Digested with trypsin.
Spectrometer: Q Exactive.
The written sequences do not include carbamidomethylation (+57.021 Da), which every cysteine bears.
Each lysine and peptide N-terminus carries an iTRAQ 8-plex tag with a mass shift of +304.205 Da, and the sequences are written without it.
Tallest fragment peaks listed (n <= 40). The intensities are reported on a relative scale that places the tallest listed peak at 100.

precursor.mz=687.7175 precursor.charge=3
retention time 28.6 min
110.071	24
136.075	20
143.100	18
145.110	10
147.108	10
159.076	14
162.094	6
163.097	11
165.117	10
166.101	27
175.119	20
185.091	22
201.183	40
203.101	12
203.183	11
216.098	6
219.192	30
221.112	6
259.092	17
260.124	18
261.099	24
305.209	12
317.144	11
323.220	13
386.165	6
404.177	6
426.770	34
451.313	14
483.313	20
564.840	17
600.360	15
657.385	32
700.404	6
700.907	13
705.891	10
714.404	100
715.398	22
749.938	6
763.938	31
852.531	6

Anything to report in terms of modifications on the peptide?
No, none.

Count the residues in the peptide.
The peptide is 14 residues long.

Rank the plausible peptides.
KDLYANNVLSGGTT [very strong]

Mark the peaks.
221.112: y2 +TT, 852.531: b2 +KD, 426.770: b2^2+, 483.313: b3^2+ +L, 564.840: b4^2+ +Y, 600.360: b5^2+ +A, 657.385: b6^2+ +N, 714.404: b7^2+ +N, 763.938: b8^2+ +V, 203.101: y2-18, 260.124: y3-18, 317.144: y4-18, 404.177: y5-18, 705.891: b7-17^2+, 159.076: int(GT), 216.098: int(GGT), 136.075: imm Y, 305.209: intact tag

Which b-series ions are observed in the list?
b2, b3, b4, b5, b6, b7 and b8.